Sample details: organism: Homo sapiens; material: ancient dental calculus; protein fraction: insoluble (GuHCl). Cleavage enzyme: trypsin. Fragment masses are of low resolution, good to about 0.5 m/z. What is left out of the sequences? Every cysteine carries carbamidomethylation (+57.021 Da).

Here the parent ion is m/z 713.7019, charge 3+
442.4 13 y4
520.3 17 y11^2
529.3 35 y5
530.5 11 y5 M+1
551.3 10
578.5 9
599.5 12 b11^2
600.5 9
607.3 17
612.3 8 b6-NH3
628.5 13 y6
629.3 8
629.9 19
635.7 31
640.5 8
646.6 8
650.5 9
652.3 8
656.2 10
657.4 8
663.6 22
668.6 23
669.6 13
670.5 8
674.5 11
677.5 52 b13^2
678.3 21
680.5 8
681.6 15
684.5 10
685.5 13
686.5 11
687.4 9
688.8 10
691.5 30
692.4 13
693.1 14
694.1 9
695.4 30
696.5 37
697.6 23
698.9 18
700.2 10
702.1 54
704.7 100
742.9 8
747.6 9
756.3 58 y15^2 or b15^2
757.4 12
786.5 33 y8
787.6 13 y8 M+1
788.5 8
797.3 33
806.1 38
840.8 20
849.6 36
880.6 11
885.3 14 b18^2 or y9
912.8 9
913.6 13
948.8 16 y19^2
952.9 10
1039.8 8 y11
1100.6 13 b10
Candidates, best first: {"GWAQSVGEREPGVASVSAPVR": "almost certain"}
Modified residues: none
Monoisotopic mass: 2138.0869 Da
Precursor mass error: -1.4 ppm
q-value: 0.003
Neutral mass: 2138.084 Da